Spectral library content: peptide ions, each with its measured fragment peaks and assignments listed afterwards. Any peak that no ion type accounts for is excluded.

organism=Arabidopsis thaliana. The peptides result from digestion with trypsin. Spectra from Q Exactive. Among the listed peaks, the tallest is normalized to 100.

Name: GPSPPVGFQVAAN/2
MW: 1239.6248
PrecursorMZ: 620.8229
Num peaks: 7
535.294 61 b6
592.315 24 b7
626.332 31 int PPVGFQ
739.377 23 b8
867.441 100 b9
966.500 80 b10
1108.582 47 b12
Estimated confidence: near certain, 98%